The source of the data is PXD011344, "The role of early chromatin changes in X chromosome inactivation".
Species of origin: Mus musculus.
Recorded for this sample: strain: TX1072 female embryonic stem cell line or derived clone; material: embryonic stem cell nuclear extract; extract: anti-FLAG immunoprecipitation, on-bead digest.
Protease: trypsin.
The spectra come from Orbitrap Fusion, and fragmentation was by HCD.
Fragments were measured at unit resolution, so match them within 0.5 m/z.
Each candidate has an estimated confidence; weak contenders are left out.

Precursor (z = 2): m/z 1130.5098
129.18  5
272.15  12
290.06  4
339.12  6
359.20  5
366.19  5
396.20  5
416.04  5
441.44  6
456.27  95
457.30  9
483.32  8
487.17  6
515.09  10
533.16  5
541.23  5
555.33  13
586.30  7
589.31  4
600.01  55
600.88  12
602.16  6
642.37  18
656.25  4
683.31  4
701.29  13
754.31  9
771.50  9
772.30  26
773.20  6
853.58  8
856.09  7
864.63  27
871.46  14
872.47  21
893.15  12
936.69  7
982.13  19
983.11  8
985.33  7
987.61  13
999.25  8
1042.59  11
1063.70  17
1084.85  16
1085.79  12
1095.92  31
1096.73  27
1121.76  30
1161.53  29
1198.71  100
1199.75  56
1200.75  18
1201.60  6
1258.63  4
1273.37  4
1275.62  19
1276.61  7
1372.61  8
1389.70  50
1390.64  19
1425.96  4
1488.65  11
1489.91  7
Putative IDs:
  VGECSGPAAVNNSSDTESVPSPR (confidence 0.99)
Modifications: none | Molecular formula: C90H146N28O38S | Precursor error: -1.0 ppm | Share of listed intensity explained: 52% | Precursor neutral mass: 2259.005 Da | Residues whose order the peaks leave open: V1-C4, P7-A8, P22-R23
Fragment matches:
272.15 y2 +PR
359.20 y3 +S
456.27 y4 +P
555.33 y5 +V
642.37 y6 +S
771.50 y7 +E
872.47 y8 +T
987.61 y9 +D
1161.53 y11 +SS
1275.62 y12 +N
1389.70 y13 +N
1488.65 y14 +V
864.63 y17²⁺ +PAA
893.15 y18²⁺ +G
936.69 y19²⁺ +S
533.16 b6
701.29 b8 +PA
772.30 b9 +A
871.46 b10 +V
985.33 b11 +N
1258.63 y12-NH3
1372.61 y13-NH3
515.09 b6-H2O
683.31 b8-H2O
754.31 b9-H2O
129.18 a2
602.16 a7
1121.76 parent-H2O²⁺
457.30 y4 M+1
773.20 b9 M+1
1276.61 y12 M+1
1390.64 y13 M+1